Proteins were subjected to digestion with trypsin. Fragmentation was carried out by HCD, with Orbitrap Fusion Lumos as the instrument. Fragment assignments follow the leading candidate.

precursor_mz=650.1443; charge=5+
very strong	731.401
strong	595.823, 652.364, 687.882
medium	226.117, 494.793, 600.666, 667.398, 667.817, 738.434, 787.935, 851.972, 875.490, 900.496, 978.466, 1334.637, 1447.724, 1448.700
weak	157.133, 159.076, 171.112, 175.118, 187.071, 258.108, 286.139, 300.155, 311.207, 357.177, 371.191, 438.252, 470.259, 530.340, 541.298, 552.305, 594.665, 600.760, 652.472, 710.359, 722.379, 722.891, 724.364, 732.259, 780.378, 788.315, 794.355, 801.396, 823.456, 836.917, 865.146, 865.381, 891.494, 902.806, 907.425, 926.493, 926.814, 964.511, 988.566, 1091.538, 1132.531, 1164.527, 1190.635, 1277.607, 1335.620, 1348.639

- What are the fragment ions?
  175.118: y_1 +R
530.340: y_3 +K[+114.0429]L
667.398: y_4 +H
738.434: y_5 +A
875.490: y_6 +H
438.252: y_6^2
988.566: y_7 +L
494.793: y_7^2
552.305: y_8^2 +D
1190.635: y_9 +S
595.823: y_9^2
652.364: y_10^2 +L
687.882: y_11^2 +A
731.401: y_12^2 +S
787.935: y_13^2 +L
823.456: y_14^2 +A
851.972: y_15^2 +G
900.496: y_16^2 +P
600.666: y_16^3
902.806: y_25^3
926.493: y_26^3 +A
171.112: b_2 +VA
286.139: b_3 +D
357.177: b_4 +A
470.259: b_5 +L
541.298: b_6 +A
1334.637: b_14
667.817: b_14^2
1447.724: b_15 +L
724.364: b_15^2
801.396: b_17^2 +PG
836.917: b_18^2 +A
722.891: y_12-NH3^2
891.494: y_16-H2O^2
780.378: b_9-NH3
159.076: int. SA
187.071: int. AD
226.117: int. PGA
258.108: int. ADA
300.155: int. DAL
371.191: int. ADAL

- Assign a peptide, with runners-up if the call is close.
  VADALANAAGHLDDLPGALSALSDLHAHK[+114.0429]LR (0.99)